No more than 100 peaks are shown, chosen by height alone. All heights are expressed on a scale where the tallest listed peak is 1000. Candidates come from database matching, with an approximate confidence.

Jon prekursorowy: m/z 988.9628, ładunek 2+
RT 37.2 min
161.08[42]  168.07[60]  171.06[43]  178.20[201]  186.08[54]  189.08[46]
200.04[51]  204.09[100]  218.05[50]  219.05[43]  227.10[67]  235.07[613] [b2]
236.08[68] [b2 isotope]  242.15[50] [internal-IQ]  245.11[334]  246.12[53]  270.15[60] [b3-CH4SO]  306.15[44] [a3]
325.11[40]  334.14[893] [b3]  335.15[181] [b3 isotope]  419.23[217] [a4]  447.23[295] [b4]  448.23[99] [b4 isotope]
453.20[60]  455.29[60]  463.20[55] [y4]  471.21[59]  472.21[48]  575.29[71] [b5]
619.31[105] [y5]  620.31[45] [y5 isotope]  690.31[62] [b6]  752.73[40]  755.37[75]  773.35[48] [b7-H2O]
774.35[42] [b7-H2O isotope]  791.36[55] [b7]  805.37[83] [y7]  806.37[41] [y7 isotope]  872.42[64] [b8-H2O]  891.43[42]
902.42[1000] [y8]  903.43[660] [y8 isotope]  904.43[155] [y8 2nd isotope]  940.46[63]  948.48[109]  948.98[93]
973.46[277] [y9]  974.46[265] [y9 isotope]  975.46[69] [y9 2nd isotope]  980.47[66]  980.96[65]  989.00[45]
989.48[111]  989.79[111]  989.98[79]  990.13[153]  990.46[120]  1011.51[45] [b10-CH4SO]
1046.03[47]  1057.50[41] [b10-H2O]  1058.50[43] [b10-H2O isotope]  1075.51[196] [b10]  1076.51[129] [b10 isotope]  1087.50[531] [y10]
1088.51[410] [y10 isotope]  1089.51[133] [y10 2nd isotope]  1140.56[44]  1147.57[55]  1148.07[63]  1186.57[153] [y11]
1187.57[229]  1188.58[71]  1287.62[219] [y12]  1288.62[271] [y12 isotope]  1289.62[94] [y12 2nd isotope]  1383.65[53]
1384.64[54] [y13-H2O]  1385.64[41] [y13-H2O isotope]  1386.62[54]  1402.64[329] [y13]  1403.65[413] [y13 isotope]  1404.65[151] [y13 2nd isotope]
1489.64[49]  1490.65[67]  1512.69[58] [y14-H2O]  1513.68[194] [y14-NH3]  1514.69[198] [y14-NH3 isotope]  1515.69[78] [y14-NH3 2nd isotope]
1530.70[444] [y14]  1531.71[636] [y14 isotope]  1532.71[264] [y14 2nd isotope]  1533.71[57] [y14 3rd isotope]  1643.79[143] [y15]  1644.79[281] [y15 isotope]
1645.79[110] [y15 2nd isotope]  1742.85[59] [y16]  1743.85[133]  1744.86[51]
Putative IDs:
* SM(ox)VIQDTVNAPGERISDE (confidence 0.99)
Mods: oxidation on M2 | Elemental formula: C80H133N23O33S | Calculated mass: 1975.9157 Da | Mass error: -2.3 ppm | Intensity explained: 77% | Order taken from the database: S1-M2, G12-E13, I15-E18

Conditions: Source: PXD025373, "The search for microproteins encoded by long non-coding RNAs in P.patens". In terms of species, the sample is from Physcomitrium patens. The spectra come from peptides that were not subjected to protease digestion. Fragment spectra were generated by HCD and measured on Q Exactive HF.